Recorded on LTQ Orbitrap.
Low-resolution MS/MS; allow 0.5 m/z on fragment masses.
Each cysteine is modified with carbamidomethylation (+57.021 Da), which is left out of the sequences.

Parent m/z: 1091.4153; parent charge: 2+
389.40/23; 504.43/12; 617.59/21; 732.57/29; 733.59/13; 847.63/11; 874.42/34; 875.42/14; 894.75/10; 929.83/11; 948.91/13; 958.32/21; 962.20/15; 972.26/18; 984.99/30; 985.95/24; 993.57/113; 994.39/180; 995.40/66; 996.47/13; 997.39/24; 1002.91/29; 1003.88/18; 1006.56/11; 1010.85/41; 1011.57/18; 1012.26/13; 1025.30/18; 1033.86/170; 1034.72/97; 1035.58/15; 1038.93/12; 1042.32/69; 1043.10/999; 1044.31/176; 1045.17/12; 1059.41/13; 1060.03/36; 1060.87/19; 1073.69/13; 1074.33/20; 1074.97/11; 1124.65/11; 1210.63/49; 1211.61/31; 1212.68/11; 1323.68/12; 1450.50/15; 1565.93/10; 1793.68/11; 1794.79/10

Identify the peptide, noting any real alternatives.
AVGS[+79.9663]HCS[+79.9663]LSEM[+15.9949]DDLDLTR, 0.99

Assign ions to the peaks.
389.40 y3; 617.59 y5; 732.57 y6; 994.39 y8; 1210.63 y10; 997.39 y16-18(2+); 874.42 b8-98; 1042.32 b9-17; 733.59 y6 13C; 875.42 b8-98 13C; 995.40 y8 13C; 1211.61 y10 13C

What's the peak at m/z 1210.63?
m/z 1210.63, ion y10, the last 10 residues (SEMDDLDLTR), charge 1+.

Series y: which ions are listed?
y3, y5, y6, y8 and y10.